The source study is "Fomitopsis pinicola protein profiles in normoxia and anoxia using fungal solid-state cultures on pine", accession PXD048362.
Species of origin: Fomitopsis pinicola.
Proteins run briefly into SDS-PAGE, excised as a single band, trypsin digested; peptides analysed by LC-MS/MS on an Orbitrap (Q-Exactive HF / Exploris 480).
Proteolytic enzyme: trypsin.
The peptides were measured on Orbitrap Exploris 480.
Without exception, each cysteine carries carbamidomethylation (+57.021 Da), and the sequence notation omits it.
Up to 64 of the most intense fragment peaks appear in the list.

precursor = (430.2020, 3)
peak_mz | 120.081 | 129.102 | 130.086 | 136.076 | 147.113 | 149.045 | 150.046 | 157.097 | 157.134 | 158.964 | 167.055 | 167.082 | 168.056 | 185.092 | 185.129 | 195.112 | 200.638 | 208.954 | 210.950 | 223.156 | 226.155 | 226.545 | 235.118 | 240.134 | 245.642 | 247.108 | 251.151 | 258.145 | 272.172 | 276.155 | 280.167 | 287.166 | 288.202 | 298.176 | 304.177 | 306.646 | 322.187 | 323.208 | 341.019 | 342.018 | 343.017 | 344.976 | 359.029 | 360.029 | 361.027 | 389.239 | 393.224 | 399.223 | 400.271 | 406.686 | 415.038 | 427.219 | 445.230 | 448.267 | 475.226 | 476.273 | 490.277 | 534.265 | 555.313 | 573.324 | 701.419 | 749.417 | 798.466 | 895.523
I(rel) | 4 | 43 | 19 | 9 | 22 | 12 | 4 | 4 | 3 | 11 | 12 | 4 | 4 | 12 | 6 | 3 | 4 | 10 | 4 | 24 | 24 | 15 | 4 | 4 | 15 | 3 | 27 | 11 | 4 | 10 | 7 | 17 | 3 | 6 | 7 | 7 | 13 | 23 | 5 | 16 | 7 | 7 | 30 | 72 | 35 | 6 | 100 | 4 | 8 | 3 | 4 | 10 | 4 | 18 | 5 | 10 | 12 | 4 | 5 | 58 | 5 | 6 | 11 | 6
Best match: EYALAEHGEGGR (0.90)
Elemental formula: C54H81N17O20
Error: -0.2 ppm
Bonds covered: 3 of 11
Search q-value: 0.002
Protein match: amidase (FOMPIDRAFT_1133016, S8DR45)
Position in protein: 310-321
Observed mass: 1287.584 Da
Residues the ladder does not order: E1-L4, A5-E6, G8-R12
Ions assigned: 136.076 is Y immonium, 306.646 is y6++, 475.226 is y5, 406.686 is y8++
Likely co-fragmented peptide: HLAAPPKPSIEK [z=3] - 147.113 is y1, 251.151 is b2, 276.155 is y2, 322.187 is b3, 389.239 is y3, 393.224 is b4, 476.273 is y4, 490.277 is b5, 573.324 is y5, 701.419 is y6, 798.466 is y7, 895.523 is y8